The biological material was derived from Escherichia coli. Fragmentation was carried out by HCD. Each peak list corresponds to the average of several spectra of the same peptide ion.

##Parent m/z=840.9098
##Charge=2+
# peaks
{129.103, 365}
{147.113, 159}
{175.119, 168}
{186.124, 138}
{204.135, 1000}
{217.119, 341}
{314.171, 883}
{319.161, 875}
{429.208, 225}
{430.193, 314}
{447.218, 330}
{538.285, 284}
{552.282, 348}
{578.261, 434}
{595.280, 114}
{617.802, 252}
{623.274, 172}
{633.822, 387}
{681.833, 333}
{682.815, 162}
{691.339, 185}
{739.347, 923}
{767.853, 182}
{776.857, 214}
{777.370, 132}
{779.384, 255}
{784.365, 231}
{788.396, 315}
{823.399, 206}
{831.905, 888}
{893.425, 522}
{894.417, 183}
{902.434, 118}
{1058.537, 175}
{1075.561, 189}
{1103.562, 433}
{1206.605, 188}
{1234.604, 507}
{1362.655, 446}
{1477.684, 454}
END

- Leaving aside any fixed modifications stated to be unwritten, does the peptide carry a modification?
  Yes. Present: deamidation on N13.

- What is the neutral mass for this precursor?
  1679.805 Da, calculated as (m/z − 1.00728) × 2.

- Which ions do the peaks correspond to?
  147.113	y1
204.135	y2
319.161	y3
447.218	y4
578.261	y5
691.339	y6
788.396	y7
902.434	y8
1058.537	y9
633.822	y11++
784.365	y14++
623.274	b6
779.384	b7
893.425	b8
1103.562	b10
552.282	b10++
1234.604	b11
617.802	b11++
1362.655	b12
681.833	b12++
1477.684	b13
739.347	b13++
767.853	b14++
129.103	y1-H2O
186.124	y2-H2O
429.208	y4-H2O
430.193	y4-NH3
682.815	y12-NH3++
595.280	a6
1075.561	a10
1206.605	a11
831.905	p-H2O++
894.417	b8 isotope

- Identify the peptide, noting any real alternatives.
  #1 IGEDAHRNPLMQN[Deamidated]GK (confidence 0.99)